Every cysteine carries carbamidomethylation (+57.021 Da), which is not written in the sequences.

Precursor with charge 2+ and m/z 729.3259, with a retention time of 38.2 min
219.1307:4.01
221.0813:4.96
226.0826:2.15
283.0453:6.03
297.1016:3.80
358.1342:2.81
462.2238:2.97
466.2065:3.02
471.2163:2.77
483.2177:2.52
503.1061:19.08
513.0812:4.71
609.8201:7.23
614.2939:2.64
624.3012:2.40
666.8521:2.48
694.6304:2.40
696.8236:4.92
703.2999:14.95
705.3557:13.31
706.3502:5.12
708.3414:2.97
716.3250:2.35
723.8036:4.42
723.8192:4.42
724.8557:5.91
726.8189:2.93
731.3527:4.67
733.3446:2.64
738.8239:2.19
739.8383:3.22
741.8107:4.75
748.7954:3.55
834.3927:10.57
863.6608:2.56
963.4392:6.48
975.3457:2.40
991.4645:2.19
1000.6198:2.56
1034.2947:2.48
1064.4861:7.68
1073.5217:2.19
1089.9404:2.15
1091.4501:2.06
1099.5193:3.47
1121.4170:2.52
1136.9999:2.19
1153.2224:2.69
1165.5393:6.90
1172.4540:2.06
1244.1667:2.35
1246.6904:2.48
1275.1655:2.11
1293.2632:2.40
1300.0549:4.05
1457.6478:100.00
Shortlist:
1) EYTTEEATAEASR	probable
Mods: none | Molecular formula: C59H92N16O27 | Monoisotopic mass: 1456.6318 Da | Error: +3.7 ppm | Backbone bonds with an ion: 6 of 12 | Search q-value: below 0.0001 | Precursor neutral mass: 1456.637 Da
Interpreted peaks:
y4: 462.2238
y7: 705.3557
y8: 834.3927
y9: 963.4392
y10: 1064.4861
y11: 1165.5393
precursor: 1457.6478

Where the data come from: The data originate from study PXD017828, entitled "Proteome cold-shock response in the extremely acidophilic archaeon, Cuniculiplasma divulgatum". The sample under study is from Cuniculiplasma divulgatum. Experimental condition: strain: S5 (JCM 30642T); material: cells; medium: modified DSMZ medium 88. The digesting enzyme was trypsin.